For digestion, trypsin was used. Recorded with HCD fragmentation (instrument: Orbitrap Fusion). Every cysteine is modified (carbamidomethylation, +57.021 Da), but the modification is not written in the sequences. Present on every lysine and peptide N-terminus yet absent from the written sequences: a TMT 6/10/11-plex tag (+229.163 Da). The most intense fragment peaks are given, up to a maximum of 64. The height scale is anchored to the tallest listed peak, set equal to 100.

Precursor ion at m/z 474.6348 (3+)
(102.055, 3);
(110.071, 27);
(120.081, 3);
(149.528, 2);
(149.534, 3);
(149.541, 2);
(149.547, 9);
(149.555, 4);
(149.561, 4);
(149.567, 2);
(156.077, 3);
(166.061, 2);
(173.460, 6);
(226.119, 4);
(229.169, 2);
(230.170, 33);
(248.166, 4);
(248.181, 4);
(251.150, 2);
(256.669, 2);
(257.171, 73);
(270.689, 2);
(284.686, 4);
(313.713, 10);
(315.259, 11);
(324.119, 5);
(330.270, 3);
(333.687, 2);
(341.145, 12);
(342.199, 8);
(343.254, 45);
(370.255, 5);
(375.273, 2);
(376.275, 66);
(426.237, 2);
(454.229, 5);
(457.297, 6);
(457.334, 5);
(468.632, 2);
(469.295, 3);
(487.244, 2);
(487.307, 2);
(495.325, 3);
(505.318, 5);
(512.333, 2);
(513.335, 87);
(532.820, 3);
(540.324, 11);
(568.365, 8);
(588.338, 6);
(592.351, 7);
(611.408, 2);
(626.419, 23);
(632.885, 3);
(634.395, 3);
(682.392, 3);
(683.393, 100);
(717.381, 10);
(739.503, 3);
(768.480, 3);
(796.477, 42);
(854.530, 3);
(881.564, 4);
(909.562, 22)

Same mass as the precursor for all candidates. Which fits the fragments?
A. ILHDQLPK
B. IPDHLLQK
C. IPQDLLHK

Candidate C: IPQDLLHK. Compare the matched b and y ions: 3 for A, 3 for B and 14 for C.

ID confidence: confident, 99%
Labelled peaks: 110.071 is imm H; 226.119 is internal PQ; 230.170 is cleaved tag; 251.150 is internal LH; 257.171 is y(2) 2+; 313.713 is y(3) 2+; 315.259 is a(1); 341.145 is internal PQD; 342.199 is internal DLL; 343.254 is b(1); 370.255 is y(4) 2+; 376.275 is y(1); 454.229 is internal PQDL; 468.632 is precursor-H2O 3+; 495.325 is y(2)-H2O; 513.335 is y(2); 540.324 is y(7) 2+; 568.365 is b(3); 626.419 is y(3); 683.393 is b(4); 739.503 is y(4); 768.480 is a(5); 796.477 is b(5); 854.530 is y(5); 881.564 is a(6); 909.562 is b(6)